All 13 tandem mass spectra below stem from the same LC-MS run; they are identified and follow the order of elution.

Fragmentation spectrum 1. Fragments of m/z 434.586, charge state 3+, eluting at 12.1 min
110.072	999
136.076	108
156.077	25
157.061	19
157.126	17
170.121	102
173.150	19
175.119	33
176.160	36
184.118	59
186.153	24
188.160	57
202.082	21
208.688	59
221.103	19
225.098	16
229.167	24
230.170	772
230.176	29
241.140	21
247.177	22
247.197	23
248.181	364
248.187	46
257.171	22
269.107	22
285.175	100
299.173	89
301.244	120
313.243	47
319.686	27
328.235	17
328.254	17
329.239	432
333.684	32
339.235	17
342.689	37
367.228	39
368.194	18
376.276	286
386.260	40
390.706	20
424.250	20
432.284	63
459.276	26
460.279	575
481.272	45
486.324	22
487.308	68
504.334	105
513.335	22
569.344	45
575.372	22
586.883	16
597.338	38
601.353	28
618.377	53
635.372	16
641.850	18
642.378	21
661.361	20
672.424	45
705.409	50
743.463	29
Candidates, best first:
1. [TMT6plex]-VMHSNQK[TMT6plex] (confidence 99%)
Identified fragments:
110.072  imm H
202.082  internal SN
225.098  internal HS
230.170  tag ion
269.107  internal MH
299.173  b3++
301.244  a1
329.239  b1
333.684  b4-H2O++
342.689  b4++
376.276  y1
390.706  b5-H2O++
432.284  a2
460.279  b2
486.324  y2-H2O
487.308  y2-NH3
504.334  y2
569.344  a3
597.338  b3
601.353  y3-NH3
618.377  y3
705.409  y4

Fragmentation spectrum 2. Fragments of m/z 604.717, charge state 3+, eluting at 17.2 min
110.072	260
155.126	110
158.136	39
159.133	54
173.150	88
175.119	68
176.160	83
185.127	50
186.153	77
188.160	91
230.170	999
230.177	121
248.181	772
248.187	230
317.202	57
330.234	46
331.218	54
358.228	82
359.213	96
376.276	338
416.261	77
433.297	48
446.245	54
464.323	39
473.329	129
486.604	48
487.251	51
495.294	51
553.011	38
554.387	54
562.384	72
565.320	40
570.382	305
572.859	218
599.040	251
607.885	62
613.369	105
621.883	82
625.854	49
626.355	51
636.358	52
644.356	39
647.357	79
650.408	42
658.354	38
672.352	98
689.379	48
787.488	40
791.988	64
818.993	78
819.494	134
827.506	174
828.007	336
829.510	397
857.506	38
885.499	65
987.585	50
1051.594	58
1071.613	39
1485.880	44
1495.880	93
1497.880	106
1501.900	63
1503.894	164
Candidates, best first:
1. [TMT6plex]-ESSRPVK[TMT6plex]PPK[TMT6plex] (confidence 99%)
Identified fragments:
230.170  tag ion
331.218  a1
359.213  b1
376.276  y1
446.245  b2
464.323  y4++
473.329  y2
554.387  internal PVK[TMT6plex]
562.384  y6++
570.382  y3
599.040  precursor-NH3+++
613.369  b7-NH3++
621.883  b7++
672.352  b4-NH3
689.379  b4
857.506  a6
885.499  b6

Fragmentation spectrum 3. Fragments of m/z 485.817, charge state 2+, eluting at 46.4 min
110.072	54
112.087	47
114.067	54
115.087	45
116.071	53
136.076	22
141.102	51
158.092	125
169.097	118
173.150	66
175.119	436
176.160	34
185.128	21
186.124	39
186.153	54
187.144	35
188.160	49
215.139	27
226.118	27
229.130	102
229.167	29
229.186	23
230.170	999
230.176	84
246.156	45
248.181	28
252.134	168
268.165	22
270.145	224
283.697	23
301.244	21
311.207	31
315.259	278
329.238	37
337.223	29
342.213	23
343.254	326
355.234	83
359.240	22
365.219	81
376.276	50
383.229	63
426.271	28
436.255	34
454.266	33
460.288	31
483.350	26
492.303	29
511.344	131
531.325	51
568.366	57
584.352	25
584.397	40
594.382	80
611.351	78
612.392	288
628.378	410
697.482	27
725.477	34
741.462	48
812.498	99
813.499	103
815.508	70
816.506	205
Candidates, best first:
1. [TMT6plex]-LPATIAR (confidence 99%)
Identified fragments:
112.087  imm R-NH3
141.102  internal PA-CO
158.092  y1-NH3
169.097  internal PA
175.119  y1
185.128  internal IA
187.144  internal TI-CO
215.139  internal TI
229.130  y2-NH3
230.170  tag ion
246.156  y2
252.134  internal PAT-H2O
270.145  internal PAT
315.259  a1
342.213  y3-NH3
343.254  b1
359.240  y3
383.229  internal PATI
454.266  internal PATIA
460.288  y4
483.350  a3
511.344  b3
531.325  y5
584.397  a4
594.382  b4-H2O
611.351  y6-NH3
612.392  b4
628.378  y6
697.482  a5
725.477  b5

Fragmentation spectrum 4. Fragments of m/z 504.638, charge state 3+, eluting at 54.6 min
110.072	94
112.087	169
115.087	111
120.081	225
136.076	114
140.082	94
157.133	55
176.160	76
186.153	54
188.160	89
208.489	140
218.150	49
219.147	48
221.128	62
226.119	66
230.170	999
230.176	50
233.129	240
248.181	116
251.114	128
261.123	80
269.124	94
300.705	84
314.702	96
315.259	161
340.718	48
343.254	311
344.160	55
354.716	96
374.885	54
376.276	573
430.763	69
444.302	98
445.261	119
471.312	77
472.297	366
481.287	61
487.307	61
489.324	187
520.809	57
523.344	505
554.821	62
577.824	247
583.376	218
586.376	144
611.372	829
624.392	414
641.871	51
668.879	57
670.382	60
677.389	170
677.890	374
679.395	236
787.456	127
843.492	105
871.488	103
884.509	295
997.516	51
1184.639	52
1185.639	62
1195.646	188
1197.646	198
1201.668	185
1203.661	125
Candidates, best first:
1. [TMT6plex]-LERPYTFK[TMT6plex] (confidence 99%)
Identified fragments:
112.087  imm R-NH3
120.081  imm F
136.076  imm Y
230.170  tag ion
233.129  internal PY-CO
261.123  internal PY
314.702  b3++
315.259  a1
343.254  b1
354.716  b4-NH3++
376.276  y1
444.302  a2
472.297  b2
520.809  y6++
523.344  y2
611.372  b3-NH3
624.392  y3
787.456  y4
871.488  b5-NH3
884.509  y5

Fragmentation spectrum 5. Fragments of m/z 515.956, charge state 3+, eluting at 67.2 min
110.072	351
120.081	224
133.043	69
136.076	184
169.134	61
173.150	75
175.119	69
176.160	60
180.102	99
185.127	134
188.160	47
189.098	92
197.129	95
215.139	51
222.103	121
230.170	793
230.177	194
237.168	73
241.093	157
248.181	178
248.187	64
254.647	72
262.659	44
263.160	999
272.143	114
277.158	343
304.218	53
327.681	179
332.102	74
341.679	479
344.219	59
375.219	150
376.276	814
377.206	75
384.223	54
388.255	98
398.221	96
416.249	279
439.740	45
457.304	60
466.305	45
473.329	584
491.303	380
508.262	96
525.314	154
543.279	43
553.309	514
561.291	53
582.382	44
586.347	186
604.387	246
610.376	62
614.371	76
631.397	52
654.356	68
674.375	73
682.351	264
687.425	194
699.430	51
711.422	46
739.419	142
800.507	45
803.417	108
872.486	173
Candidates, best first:
1. [TMT6plex]-WHELM[Oxidation]LDK[TMT6plex] (confidence 99%)
Identified fragments:
110.072  imm H
230.170  tag ion
277.158  b2++
341.679  b3++
376.276  y1
388.255  a1
398.221  b4++
416.249  b1
491.303  y2
525.314  a2
553.309  b2
604.387  y3
654.356  a3
682.351  b3
687.425  y4-CH4SO
800.507  y5-CH4SO
Probable co-eluting peptide: [TMT6plex]-M[Oxidation]PSLEISAPK[TMT6plex], 3+, precursor 516.30. Ions: y2 473.329, b3 561.291, y4 631.397, b4 674.375, b5 803.417

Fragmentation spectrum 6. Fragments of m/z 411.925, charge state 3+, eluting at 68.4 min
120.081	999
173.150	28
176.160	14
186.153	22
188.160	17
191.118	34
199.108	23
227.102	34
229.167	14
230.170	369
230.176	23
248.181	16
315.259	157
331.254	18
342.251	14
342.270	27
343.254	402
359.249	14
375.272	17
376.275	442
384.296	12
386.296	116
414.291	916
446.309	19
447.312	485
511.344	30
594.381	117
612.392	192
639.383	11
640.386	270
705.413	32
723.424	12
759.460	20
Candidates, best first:
1. [TMT6plex]-LAPEFAK[TMT6plex] (confidence 99%)
Identified fragments:
120.081  imm F
199.108  internal PE-CO
227.102  internal PE
230.170  tag ion
315.259  a1
343.254  b1
359.249  y1-NH3
376.275  y1
386.296  a2
414.291  b2
447.312  y2
511.344  b3
594.381  y3
612.392  a4
640.386  b4
705.413  y4-H2O
723.424  y4

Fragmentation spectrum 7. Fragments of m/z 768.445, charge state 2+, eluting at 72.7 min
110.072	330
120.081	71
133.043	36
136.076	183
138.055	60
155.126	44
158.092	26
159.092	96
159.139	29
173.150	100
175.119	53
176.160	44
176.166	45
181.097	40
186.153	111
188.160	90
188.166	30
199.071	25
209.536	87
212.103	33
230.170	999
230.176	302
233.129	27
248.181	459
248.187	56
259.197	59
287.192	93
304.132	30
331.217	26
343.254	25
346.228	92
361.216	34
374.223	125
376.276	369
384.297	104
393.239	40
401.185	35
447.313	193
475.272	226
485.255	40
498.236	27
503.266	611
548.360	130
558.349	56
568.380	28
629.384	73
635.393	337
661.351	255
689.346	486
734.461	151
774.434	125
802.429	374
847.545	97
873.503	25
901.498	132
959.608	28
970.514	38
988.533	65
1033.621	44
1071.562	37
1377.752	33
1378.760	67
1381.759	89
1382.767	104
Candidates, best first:
1. [TMT6plex]-GSEWLVSTAK[TMT6plex] (confidence 99%)
Identified fragments:
159.092  imm W
230.170  tag ion
259.197  a1
287.192  b1
346.228  a2
374.223  b2
376.276  y1
447.313  y2
475.272  a3
485.255  b3-H2O
503.266  b3
548.360  y3
635.393  y4
661.351  a4
689.346  b4
734.461  y5
774.434  a5
802.429  b5
847.545  y6
873.503  a6
901.498  b6
970.514  b7-H2O
988.533  b7
1033.621  y7
1071.562  b8-H2O

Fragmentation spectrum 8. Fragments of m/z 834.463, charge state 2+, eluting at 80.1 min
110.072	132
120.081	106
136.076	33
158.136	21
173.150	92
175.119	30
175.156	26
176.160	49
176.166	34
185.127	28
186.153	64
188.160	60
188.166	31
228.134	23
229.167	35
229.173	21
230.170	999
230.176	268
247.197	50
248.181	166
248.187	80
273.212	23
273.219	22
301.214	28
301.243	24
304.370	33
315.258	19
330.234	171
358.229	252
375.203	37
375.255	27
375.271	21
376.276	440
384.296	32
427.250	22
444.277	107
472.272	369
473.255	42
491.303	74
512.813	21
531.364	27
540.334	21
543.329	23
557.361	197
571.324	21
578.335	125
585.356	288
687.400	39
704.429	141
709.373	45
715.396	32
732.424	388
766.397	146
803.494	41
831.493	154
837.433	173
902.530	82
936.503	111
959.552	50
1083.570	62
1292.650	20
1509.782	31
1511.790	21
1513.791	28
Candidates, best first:
1. [TMT6plex]-QNLFVAGMSDK[TMT6plex] (confidence 99%)
Identified fragments:
120.081  imm F
228.134  internal NL
230.170  tag ion
330.234  a1
358.229  b1
375.203  internal NLF
376.276  y1
444.277  a2
472.272  b2
491.303  y2
557.361  a3
578.335  y3
585.356  b3
704.429  a4
709.373  y4
715.396  b4-NH3
732.424  b4
766.397  y5
803.494  a5
831.493  b5
837.433  y6
902.530  b6
936.503  y7
959.552  b7
1083.570  y8
1292.650  b10

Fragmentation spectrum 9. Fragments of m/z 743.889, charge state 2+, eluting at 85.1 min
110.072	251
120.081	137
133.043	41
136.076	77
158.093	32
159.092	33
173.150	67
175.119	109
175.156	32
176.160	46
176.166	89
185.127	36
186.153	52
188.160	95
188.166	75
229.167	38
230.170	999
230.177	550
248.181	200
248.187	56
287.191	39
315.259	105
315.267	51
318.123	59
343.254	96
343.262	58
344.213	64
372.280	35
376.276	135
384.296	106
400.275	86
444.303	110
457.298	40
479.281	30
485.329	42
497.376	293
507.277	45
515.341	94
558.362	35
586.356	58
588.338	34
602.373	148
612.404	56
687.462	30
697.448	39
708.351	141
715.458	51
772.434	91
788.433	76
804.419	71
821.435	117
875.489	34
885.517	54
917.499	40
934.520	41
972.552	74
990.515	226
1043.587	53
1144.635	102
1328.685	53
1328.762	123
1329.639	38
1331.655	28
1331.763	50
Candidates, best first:
1. [TMT6plex]-NYSNLLAFC[Carbamidomethyl]R (confidence 99%)
Identified fragments:
120.081  imm F
133.043  imm C(cam)
136.076  imm Y
158.093  y1-NH3
175.119  y1
230.170  tag ion
318.123  y2-NH3
344.213  b1
479.281  a2
507.277  b2
708.351  b4
821.435  b5
917.499  b6-NH3
934.520  b6

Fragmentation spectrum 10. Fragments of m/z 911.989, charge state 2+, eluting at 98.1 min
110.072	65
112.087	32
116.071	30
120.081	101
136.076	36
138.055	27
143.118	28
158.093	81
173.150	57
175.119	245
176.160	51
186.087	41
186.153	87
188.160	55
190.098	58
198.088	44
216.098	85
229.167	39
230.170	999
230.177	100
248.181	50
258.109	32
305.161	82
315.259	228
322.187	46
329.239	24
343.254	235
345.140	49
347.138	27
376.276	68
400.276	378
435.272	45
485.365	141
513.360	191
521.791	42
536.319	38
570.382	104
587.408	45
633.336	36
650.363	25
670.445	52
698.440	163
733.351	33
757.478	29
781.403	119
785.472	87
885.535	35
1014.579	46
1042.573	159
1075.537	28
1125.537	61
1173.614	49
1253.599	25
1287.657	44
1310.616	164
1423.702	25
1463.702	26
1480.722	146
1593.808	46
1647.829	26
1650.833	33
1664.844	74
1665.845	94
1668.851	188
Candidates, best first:
1. [TMT6plex]-LGIGQSQEMNTLFR (confidence 99%)
Identified fragments:
112.087  imm R-NH3
120.081  imm F
158.093  y1-NH3
175.119  y1
186.087  internal GQ
198.088  internal QS-H2O
216.098  internal QS
230.170  tag ion
258.109  internal QE
305.161  y2-NH3
315.259  a1
322.187  y2
343.254  b1
345.140  internal SQE
347.138  internal MNT
400.276  b2
435.272  y3
485.365  a3
513.360  b3
536.319  y4
570.382  b4
633.336  y5-NH3
650.363  y5
670.445  a5
698.440  b5
757.478  a6
781.403  y6
785.472  b6
1014.579  a8
1042.573  b8
1125.537  y9
1173.614  b9
1253.599  y10
1287.657  b10
1310.616  y11
1423.702  y12
1463.702  y13-NH3
1480.722  y13

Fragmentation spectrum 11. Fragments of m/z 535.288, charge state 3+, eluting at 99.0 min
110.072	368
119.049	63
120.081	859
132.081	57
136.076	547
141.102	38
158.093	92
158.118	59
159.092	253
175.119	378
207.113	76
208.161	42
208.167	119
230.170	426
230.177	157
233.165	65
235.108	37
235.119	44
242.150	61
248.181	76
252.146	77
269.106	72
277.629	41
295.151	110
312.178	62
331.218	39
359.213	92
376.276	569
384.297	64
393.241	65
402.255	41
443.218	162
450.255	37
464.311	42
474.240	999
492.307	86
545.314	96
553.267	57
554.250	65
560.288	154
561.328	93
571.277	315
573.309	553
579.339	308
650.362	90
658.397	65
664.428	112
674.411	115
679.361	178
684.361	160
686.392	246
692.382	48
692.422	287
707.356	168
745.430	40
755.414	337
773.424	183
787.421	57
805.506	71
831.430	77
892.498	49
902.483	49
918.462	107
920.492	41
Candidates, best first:
1. [TMT6plex]-EDVLSFIQMHR (confidence 99%)
Identified fragments:
110.072  imm H
120.081  imm F
158.093  y1-NH3
175.119  y1
207.113  internal SF-CO
230.170  tag ion
235.108  internal SF
242.150  internal IQ
269.106  internal MH
277.629  y4-NH3++
295.151  y2-NH3
312.178  y2
331.218  a1
359.213  b1
443.218  y3
474.240  b2
545.314  a3
553.267  y4-H2O
554.250  y4-NH3
571.277  y4
573.309  b3
658.397  a4
684.361  y5
686.392  b4
745.430  a5
755.414  b5-H2O
773.424  b5
831.430  y6
892.498  a6
902.483  b6-H2O
918.462  y7
920.492  b6

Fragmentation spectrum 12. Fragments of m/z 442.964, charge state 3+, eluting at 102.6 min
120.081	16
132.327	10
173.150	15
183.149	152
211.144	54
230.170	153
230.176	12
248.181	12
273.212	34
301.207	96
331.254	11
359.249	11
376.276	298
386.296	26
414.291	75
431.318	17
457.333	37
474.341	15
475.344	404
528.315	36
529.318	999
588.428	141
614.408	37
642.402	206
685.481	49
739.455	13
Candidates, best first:
1. [TMT6plex]-ALDIPLVK[TMT6plex] (confidence 99%)
Identified fragments:
183.149  internal IP-CO
211.144  internal IP
230.170  tag ion
273.212  a1
301.207  b1
359.249  y1-NH3
376.276  y1
386.296  a2
414.291  b2
457.333  y2-H2O
475.344  y2
529.318  b3
588.428  y3
614.408  a4
642.402  b4
685.481  y4
739.455  b5

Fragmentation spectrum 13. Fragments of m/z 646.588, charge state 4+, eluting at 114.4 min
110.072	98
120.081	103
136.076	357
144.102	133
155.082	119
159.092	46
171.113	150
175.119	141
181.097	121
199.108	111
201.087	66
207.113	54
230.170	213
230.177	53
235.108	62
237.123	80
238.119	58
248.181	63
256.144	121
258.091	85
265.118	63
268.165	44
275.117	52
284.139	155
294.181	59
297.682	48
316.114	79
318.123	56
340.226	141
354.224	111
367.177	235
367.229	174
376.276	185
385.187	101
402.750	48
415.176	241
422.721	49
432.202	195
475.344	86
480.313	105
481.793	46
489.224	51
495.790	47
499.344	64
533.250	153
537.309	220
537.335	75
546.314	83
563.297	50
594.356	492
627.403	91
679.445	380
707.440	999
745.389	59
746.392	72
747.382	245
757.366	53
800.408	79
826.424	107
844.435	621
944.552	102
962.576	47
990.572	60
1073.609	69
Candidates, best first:
1. [TMT6plex]-HLGGIPWTYAEDAVPTLTPC[Carbamidomethyl]R (confidence 99%)
Identified fragments:
110.072  imm H
136.076  imm Y
159.092  imm W
171.113  internal LG
175.119  y1
181.097  internal PT-H2O
199.108  internal PT
201.087  internal AE
207.113  internal YA-CO
230.170  tag ion
235.108  internal YA
237.123  internal TY-CO
256.144  internal PW-CO
258.091  internal PC[Carbamidomethyl]
265.118  internal TY
268.165  internal GIP
284.139  internal PW
297.682  b4++
316.114  internal AED
318.123  y2-NH3
354.224  b5++
367.177  internal PWT-H2O
367.229  b1
385.187  internal PWT
402.750  b6++
415.176  y3-NH3
422.721  y7++
432.202  y3
480.313  b2
495.790  b7++
533.250  y4
537.309  b8-H2O++
537.335  b3
546.314  b8++
594.356  b4
679.445  a5
707.440  b5
747.382  y6
826.424  y7-H2O
844.435  y7
962.576  a7
990.572  b7
1073.609  b8-H2O

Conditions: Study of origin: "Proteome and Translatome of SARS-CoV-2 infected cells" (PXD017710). organism=Homo sapiens. Experimental condition: run type: fraction series; material: cells; fraction: 6. Enzyme used for proteolysis: trypsin. MS instrument: Q Exactive HF | fragmentation: HCD.